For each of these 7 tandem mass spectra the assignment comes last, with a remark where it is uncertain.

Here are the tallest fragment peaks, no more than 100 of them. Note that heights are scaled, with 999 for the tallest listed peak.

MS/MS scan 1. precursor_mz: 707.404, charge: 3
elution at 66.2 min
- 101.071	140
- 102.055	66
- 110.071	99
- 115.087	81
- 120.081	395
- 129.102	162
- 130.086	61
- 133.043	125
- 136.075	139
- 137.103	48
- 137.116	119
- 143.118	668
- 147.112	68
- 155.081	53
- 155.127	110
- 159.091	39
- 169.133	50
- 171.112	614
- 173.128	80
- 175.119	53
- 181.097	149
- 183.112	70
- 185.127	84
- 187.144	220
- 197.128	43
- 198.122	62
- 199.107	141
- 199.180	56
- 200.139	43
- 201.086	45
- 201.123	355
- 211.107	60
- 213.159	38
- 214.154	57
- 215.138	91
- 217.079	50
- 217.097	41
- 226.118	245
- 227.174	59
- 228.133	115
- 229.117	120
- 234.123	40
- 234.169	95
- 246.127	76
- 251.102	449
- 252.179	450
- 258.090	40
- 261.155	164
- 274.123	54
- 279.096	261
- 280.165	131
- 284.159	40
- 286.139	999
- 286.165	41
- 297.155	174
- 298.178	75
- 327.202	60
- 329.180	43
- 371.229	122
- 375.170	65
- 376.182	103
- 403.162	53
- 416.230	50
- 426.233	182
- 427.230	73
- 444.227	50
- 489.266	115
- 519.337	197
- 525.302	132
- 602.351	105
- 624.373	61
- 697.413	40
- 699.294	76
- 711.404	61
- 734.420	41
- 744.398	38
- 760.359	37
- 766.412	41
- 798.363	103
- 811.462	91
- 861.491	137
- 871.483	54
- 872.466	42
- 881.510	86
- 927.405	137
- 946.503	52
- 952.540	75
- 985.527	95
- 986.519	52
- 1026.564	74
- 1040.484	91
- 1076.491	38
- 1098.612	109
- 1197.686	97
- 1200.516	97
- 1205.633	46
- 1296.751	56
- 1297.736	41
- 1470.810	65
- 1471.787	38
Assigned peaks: y1 155.127, y2 252.179, y5 519.337, y7 734.420, y8 871.483, y9 985.527, y10 1098.612, y11 1197.686, y12 1296.751, y16++ 861.491, b2 171.112, b3 286.139, y1-H2O 137.116, y2-H2O 234.169, a2 143.118, int. PTV-H2O 280.165, int. PTV 298.178, int. VQV 327.202, int. TVQ 329.180, int. PTVQ 426.233, int. PTVQV 525.302, int. PTVQVV 624.373, imm Q 101.071, imm H 110.071
Possible peptides:
1. GLDIPTVQVVINHNTPGLPK(+8) (confidence 0.99)
Chemical formula: C89[13C]6H158N24[15N]2O28; Share of listed intensity explained: 40%; Species: Homo sapiens

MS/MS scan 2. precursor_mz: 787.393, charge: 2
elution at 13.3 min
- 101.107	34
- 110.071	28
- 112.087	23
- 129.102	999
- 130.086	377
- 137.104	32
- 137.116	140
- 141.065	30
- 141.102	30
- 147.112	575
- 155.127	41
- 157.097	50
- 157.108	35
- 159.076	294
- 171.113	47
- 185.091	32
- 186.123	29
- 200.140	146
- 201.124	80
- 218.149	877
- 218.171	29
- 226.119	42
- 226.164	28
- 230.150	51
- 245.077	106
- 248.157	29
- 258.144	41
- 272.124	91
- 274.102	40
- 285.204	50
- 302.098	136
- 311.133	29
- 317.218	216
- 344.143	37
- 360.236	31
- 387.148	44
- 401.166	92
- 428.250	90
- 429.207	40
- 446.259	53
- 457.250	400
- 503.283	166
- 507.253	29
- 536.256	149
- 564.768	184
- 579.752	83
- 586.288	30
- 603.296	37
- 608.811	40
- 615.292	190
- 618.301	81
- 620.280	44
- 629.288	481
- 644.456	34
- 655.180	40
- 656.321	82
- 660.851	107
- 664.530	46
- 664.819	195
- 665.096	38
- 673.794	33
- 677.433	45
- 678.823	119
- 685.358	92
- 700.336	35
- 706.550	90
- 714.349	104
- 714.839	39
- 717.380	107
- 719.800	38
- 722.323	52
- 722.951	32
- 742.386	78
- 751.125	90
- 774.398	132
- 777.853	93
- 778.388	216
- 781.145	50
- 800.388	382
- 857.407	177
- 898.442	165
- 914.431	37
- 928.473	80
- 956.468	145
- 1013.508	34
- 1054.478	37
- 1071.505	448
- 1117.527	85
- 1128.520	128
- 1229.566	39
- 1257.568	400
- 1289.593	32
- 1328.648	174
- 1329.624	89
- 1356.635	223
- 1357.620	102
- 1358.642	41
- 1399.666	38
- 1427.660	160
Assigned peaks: y1 147.112, y2 218.149, y3 317.218, y4 503.283, y5 618.301, y6 717.380, y7 774.398, y10 1117.527, y12 1289.593, b2 285.204, b4 457.250, b5 586.288, b6 685.358, b7 800.388, b8 857.407, b8++ 429.207, b9 956.468, b10 1071.505, b10++ 536.256, b11 1257.568, b11++ 629.288, b12 1356.635, b12++ 678.823, b13 1427.660, b13++ 714.349, y1-H2O 129.102, y1-NH3 130.086, y2-H2O 200.140, y2-NH3 201.124, y13-H2O 1399.666, y13-H2O++ 700.336, b10-NH3 1054.478, b11-H2O++ 620.280, a11 1229.566, a12 1328.648, precursor-H2O++ 778.388, int. GV 157.097, int. VA 171.113, int. KG 186.123, int. DE 245.077, int. VDG 272.124, int. DE(cam)-CO 274.102, int. DE(cam) 302.098, int. DEV 344.143, int. DGVD 387.148, int. VDE(cam) 401.166, imm K 101.107, imm R-NH3 112.087
Possible peptides:
1. RKGDEVDGVDE(cam)VAK (confidence 0.55)
2. RKGDEVDGVD(cam)EVAK (confidence 0.20)
3. something unlisted (confidence 0.25)
The doubt is over which residue is modified.

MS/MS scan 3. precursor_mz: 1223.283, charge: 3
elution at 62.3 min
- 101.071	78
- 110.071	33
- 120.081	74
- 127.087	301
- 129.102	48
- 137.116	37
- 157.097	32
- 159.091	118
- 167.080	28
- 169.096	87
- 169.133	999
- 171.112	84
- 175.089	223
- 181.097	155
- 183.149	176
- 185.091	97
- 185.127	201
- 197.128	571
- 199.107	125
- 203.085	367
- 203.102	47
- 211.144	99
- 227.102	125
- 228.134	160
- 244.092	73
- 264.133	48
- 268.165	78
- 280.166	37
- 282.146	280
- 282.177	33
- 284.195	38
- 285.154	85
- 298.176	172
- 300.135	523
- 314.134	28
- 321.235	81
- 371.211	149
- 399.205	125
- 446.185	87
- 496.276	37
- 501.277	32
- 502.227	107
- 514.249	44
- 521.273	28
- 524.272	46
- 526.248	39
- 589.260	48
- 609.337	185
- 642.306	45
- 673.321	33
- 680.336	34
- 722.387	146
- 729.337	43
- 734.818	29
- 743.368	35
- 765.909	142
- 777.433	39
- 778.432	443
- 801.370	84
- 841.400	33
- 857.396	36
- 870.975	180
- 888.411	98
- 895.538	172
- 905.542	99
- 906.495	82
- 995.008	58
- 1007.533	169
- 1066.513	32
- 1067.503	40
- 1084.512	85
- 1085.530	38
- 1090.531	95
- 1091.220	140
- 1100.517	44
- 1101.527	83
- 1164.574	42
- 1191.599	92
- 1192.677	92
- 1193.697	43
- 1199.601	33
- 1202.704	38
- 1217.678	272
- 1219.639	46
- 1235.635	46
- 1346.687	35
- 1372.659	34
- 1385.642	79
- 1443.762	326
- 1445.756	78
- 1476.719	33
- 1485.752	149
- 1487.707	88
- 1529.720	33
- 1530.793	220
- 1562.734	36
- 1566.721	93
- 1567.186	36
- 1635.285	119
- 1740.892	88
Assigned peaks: y1 185.127, y2 321.235, y6 778.432, y7 906.495, y8 1007.533, y10 1217.678, y10++ 609.337, y12 1443.762, y12++ 722.387, y13 1530.793, y13++ 765.909, y15++ 870.975, y26++ 1485.752, y32+++ 1199.601, b2 203.085, b3 300.135, b4 399.205, y26-H2O++ 1476.719, b7-H2O 680.336, b15-NH3 1566.721, a2 175.089, a4 371.211, int. VPT-H2O 280.166, int. VPT 298.176, int. SPE 314.134, int. TTDQ 446.185, int. PVPTT 496.276, int. PEFQ 502.227, int. PVTTD 514.249, int. PISPE 524.272, int. PTTPE 526.248, int. PEFQS 589.260, int. PVTTDQ 642.306, int. PTTPEF 673.321, imm Q 101.071, imm F 120.081
Possible peptides:
1. AMPVPTTPEFQSPVTTDQPISPEPITQPSC(cam)IK(+8)R(+10) (confidence 0.90)
Chemical formula: C148[13C]12H257N35[15N]6O52S2; Share of listed intensity explained: 44%; Species: Homo sapiens

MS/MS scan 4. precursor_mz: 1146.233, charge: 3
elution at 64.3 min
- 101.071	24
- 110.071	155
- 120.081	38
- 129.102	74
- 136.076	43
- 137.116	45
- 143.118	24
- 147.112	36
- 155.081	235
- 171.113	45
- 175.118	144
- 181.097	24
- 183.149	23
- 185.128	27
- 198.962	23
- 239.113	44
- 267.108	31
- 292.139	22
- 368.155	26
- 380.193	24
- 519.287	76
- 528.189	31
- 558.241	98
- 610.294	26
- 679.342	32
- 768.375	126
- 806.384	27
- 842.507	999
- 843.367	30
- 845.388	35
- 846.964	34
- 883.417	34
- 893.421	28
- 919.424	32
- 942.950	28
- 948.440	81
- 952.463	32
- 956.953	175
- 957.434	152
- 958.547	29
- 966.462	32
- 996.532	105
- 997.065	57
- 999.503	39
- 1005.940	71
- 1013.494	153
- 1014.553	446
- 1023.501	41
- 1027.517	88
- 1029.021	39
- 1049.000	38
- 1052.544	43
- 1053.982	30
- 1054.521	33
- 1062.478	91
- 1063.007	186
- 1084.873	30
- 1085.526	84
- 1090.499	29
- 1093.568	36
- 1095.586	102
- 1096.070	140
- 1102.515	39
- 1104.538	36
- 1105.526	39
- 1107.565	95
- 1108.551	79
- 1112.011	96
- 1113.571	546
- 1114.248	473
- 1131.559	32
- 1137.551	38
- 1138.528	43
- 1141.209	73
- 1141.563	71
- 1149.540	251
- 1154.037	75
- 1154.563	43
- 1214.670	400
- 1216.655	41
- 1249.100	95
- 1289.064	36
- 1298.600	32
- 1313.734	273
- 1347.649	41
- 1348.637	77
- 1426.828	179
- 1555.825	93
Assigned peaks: y1 175.118, y5 519.287, y8 842.507, y10 1014.553, y12 1214.670, y13 1313.734, y14 1426.828, y16++ 846.964, y19++ 996.532, y21++ 1095.586, y31+++ 1084.873, b5 558.241, b7 768.375, b9 952.463, b10 1023.501, b19++ 1005.940, b20++ 1062.478, b21++ 1112.011, b12-H3PO4 1149.540, b14-H3PO4 1347.649, b19-H3PO4++ 956.953, b20-H3PO4++ 1013.494, b25-H3PO4++ 1249.100, precursor-H3PO4+++ 1113.571, int. GL-CO 143.118, int. PG 155.081, int. GL 171.113, int. TH 239.113, int. HE 267.108, int. THE 368.155, int. HEI 380.193, int. PTTHEI 679.342, imm H 110.071
Possible peptides:
1. SPGC(cam)RPLPSAGS(ph)PTPTTHEIVTVGDPLLSSGLR (confidence 0.85)
2. something unlisted (confidence 0.15)
Chemical formula: C144H239N42O51PS; Share of listed intensity explained: 62%; Species: Homo sapiens

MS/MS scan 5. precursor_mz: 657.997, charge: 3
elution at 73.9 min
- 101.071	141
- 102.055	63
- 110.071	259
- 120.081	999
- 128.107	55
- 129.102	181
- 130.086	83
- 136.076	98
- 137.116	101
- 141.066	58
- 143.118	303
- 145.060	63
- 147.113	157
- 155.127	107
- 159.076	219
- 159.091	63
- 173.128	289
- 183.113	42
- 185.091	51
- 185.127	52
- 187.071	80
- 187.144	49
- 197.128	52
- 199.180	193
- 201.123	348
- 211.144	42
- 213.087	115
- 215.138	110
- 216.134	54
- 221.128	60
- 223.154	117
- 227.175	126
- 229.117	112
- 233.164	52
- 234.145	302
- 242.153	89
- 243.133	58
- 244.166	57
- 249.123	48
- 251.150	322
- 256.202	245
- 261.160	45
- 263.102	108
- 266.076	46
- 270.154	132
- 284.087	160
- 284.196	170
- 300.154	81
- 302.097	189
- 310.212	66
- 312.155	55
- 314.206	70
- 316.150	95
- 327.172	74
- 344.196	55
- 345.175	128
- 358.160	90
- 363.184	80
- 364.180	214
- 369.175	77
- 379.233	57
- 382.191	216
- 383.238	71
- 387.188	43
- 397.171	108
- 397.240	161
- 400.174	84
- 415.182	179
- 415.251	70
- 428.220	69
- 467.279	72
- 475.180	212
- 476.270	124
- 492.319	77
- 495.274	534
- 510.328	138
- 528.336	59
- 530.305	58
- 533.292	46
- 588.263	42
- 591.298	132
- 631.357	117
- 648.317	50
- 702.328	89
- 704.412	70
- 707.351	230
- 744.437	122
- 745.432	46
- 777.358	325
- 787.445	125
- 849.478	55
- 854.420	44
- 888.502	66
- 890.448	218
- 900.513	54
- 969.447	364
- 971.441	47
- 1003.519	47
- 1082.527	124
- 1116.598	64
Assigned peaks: y1 147.113, y2 234.145, y3 363.184, y4 476.270, y5 591.298, y6 777.358, y7 890.448, y8 1003.519, b2 251.150, b3 382.191, b4 495.274, b6 707.351, b7 854.420, b8 969.447, b9 1082.527, y1-H2O 129.102, y1-NH3 130.086, y2-H2O 216.134, y3-H2O 345.175, b3-H2O 364.180, a2 223.154, a4 467.279, int. DIE 358.160, int. LE(cam)D-H2O 397.171, int. LE(cam)D 415.182, int. PDFD 475.180, int. PDFDL 588.263, imm E 102.055, imm H 110.071, imm F 120.081
Possible peptides:
1. HLMLPDFDLLE(cam)DIESK (confidence 0.45)
2. HLMLPDFDLLED(cam)IESK (confidence 0.25)
3. something unlisted (confidence 0.30)
The doubt is over which residue is modified.

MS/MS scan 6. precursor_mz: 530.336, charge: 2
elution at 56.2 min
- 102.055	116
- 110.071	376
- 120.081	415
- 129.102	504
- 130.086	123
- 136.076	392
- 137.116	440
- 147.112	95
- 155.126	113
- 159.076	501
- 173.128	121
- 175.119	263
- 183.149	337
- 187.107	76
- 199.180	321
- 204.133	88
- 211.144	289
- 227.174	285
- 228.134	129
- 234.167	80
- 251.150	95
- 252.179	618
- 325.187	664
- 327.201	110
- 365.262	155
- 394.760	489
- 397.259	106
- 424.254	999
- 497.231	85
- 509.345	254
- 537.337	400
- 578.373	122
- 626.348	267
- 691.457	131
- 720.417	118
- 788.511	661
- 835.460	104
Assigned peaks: y1 155.126, y2 252.179, y3 365.262, y5 578.373, y6 691.457, y7 788.511, y7++ 394.760, b2 159.076, y1-H2O 137.116, y2-H2O 234.167, int. PLN 325.187, int. LNV 327.201, int. PLNV 424.254, int. PLNVL 537.337
Possible peptides:
1. TGIPLNVLPK(+8) (confidence 0.99)
Chemical formula: C43[13C]6H86N10[15N]2O13; Share of listed intensity explained: 53%; Species: Homo sapiens

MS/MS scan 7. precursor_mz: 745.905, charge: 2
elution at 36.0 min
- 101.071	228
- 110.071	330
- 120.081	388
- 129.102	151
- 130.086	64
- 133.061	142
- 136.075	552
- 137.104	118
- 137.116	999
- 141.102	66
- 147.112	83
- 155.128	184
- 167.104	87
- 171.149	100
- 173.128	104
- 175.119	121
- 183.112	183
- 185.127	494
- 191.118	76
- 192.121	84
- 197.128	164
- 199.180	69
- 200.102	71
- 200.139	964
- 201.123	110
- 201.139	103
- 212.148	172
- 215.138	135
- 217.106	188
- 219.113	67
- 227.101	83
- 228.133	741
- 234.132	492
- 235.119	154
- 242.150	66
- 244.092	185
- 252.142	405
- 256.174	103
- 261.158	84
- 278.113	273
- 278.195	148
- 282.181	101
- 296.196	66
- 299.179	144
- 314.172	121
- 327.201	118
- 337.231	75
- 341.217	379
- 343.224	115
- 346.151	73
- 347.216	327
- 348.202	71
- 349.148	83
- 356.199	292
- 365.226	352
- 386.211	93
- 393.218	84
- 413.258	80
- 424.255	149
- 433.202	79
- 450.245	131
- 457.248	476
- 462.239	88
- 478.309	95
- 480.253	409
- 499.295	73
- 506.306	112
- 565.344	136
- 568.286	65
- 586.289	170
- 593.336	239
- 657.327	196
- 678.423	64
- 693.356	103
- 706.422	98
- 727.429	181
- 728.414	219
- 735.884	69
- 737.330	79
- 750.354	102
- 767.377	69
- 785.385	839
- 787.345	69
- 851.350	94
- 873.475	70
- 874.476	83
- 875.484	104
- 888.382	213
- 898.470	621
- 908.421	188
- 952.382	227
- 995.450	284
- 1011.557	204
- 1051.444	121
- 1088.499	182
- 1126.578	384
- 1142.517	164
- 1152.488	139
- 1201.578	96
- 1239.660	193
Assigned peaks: y1 155.128, y2 212.148, y3 299.179, y4 356.199, y5 457.248, y6 586.289, y7 657.327, y9 785.385, y10 898.470, y11 1011.557, y12 1126.578, y13 1239.660, b2 252.142, b3 365.226, b4 480.253, b5 593.336, b6 706.422, y1-H2O 137.116, y6-H2O 568.286, y9-H2O 767.377, b2-H2O 234.132, b2-NH3 235.119, b3-H2O 347.216, b3-NH3 348.202, b4-H2O 462.239, a3 337.231, a5 565.344, a6 678.423, int. GAA 200.102, int. LGA 242.150, int. K(+8)LDI 478.309
Possible peptides:
1. DK(+8)LDILGAAETGSGK(+8) (confidence 0.99)
Chemical formula: C50[13C]12H107N13[15N]4O24; Share of listed intensity explained: 42%; Species: Homo sapiens

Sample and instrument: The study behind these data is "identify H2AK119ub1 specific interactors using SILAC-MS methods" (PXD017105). Sample organism: Homo sapiens. The sample: strain: HEK293T; material: nuclear extract pull-down; extract: mononucleosome pull-down, in-gel digest; bait: H2AK119ub1 mononucleosome and unmodified H2A mononucleosome mixed. Proteolysis: trypsin. Instrument and fragmentation method: Q Exactive, HCD.